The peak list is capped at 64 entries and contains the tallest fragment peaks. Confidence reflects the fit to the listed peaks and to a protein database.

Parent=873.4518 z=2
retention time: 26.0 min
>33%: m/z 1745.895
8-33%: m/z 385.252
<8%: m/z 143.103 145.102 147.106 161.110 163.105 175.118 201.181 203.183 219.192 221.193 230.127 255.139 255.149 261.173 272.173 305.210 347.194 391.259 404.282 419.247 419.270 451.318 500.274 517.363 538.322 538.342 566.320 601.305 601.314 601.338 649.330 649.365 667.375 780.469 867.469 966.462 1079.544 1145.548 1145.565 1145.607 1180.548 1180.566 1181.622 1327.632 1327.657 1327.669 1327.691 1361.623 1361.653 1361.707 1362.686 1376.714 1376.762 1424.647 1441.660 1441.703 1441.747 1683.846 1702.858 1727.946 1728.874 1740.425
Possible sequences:
1. (+304.21)-NFTLSYDTDIPR (confidence 0.99)
Mods: an iTRAQ 8-plex tag on the N-terminus | Elemental formula: C71[13C]7H120N19[15N]O25 | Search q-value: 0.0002 | Observed mass: 1744.889 Da | Residues the ladder does not order: S5-D7
Fragment annotation: 175.118 -> y1; 255.149 -> y2-NH3; 272.173 -> y2; 385.252 -> y3; 391.259 -> a1; 500.274 -> y4; 538.322 -> a2; 566.320 -> b2; 601.338 -> y5; 649.365 -> b3-H2O; 667.375 -> b3; 780.469 -> b4; 966.462 -> y8; 1079.544 -> y9; 1145.565 -> b7; 1180.566 -> y10; 1327.657 -> y11; 1361.653 -> b9; 1745.895 -> precursor

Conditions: Source species: Arachis hypogaea. Sample details: run type: fraction series; material: shell; extract: high-pH reversed-phase peptide fraction; itraq channels: mixed treatment conditions. Proteins were subjected to digestion with trypsin. Data were collected on TripleTOF 5600.